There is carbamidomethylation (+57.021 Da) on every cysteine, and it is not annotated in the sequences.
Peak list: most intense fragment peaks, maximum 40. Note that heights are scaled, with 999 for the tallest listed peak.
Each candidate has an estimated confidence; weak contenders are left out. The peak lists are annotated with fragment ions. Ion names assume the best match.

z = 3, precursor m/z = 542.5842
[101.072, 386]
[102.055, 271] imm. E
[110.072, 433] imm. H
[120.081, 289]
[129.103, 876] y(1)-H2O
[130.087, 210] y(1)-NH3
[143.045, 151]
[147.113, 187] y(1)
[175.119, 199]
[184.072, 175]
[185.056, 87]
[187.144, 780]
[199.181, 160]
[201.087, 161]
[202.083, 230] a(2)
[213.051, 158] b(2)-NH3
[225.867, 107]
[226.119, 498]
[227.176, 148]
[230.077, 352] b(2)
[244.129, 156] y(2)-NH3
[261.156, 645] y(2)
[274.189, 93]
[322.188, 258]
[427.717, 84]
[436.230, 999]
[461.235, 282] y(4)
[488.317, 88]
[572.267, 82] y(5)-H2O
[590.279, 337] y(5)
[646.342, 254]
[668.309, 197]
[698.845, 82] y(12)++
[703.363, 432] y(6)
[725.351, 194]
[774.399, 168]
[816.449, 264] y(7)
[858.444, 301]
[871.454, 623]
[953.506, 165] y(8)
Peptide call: NDNAEEHLLEAENK
Confidence in the match: very high
Modified residues: none
Elemental formula: C66H104N20O28
Precursor error: -1.3 ppm
Bond coverage: 8 of 13
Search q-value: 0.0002
Neutral mass: 1624.731 Da
Residues whose order the peaks leave open: N1-D2, N3-E6, A11-E12

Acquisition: The biological material was derived from Mus musculus. Experimental condition: strain: NIH3T3; material: cell lysate; extract: biotinylated 20(S)-hydroxycholesterol probe pulldown. The proteins were cleaved with trypsin. Precursors were fragmented using HCD.